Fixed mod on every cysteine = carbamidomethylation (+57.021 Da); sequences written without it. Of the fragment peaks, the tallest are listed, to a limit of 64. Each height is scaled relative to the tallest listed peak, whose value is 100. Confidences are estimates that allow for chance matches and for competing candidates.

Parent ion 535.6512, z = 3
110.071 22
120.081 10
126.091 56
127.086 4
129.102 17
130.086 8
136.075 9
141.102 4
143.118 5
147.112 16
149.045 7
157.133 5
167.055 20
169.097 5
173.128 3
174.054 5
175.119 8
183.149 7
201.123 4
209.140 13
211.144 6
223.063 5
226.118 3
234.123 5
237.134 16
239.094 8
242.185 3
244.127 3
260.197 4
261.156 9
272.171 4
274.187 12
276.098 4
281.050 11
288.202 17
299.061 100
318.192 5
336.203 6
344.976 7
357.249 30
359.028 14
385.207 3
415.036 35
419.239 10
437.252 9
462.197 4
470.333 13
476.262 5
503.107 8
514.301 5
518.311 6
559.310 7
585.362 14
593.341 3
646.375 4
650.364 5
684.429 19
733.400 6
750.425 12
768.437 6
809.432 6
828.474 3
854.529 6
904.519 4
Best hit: HVVTVGGTK(+42.01)VDLPLK
Assignment confidence: confident, 99%
Mods: acetylation on K9 | Bonds covered: 12 of 14 | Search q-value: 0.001 | Organism: Streptomyces coelicolor | Observed mass: 1603.932 Da
What each peak is: 147.11 = y(1), 260.20 = y(2), 357.25 = y(3), 470.33 = y(4), 585.36 = y(5), 684.43 = y(6), 854.53 = y(7), 237.13 = b(2), 336.20 = b(3), 437.25 = b(4), 593.34 = b(6), 650.36 = b(7), 129.10 = y(1)-H2O, 130.09 = y(1)-NH3, 242.19 = y(2)-H2O, 318.19 = b(3)-H2O, 419.24 = b(4)-H2O, 518.31 = b(5)-H2O, 733.40 = b(8)-H2O, 559.31 = b(11)-H2O^2+, 209.14 = a(2), 385.21 = internal-K(+42.01)VD, 110.07 = immonium H, 126.09 = immonium K(ac)-NH3, 143.12 = immonium K(ac)

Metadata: Taxon: Streptomyces coelicolor. Sample conditions: strain: M145; material: mycelium cells; medium: TSB with 50 mM glucose; time: log phase, 2 days. enzyme=trypsin. MS/MS on Q Exactive HF-X, fragmentation by HCD.